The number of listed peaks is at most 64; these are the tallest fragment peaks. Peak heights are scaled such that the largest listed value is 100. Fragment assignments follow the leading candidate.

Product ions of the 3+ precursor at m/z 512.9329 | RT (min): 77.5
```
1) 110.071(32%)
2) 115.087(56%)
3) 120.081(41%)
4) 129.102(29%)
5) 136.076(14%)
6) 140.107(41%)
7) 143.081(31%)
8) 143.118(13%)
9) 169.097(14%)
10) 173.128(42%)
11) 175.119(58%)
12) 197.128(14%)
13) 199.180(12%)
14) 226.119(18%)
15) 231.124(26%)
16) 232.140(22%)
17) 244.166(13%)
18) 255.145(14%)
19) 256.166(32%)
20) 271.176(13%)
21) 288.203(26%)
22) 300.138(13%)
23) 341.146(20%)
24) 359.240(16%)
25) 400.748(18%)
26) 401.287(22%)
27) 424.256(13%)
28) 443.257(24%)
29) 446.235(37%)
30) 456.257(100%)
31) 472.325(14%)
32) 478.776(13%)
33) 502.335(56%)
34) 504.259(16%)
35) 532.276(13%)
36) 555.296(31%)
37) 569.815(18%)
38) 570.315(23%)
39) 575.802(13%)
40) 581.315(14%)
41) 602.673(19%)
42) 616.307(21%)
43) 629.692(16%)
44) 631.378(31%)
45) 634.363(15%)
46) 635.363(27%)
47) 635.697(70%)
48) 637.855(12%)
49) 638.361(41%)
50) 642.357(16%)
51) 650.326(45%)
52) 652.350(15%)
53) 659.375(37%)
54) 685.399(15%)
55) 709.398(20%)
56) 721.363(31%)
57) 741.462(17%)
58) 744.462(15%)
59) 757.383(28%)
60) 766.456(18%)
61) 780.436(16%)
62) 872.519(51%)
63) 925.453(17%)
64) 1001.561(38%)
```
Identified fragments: y1 = 175.119, y4 = 456.257, y6 = 642.357, y7 = 757.383, b2 = 256.166, b4 = 424.256, b5 = 555.296, b6 = 652.350, y2-NH3 = 255.145
Proposed peptide: AK(prop)PAMPQDSVPSPR (confidence 0.85)
Mass error: +0.2 ppm | Share of listed intensity explained: 18% | Backbone bonds with an ion: 8 of 13 | Taxon: Homo sapiens | Measured neutral mass: 1535.777 Da

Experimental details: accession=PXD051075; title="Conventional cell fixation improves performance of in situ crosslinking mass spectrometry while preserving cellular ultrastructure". The study covers Escherichia coli and Homo sapiens. Live, formaldehyde-fixed or fixed+permeabilized A549 cells labeled with 1 mM NHS ester for 30 min, Tris-quenched, formaldehyde reversed by boiling, SP3 cleanup, trypsin digest, C18 ZipTip; nanoLC C18 50 cm, Orbitrap Eclipse DDA stepped HCD. Sample details: strain: A549; material: cells; treatment: no fixation; dose: 1 mM labeling reagent; time: 30 min labeling; medium: Ham's F-12K with 10% FBS. Enzyme used for proteolysis: trypsin. Measured on Orbitrap Eclipse (HCD).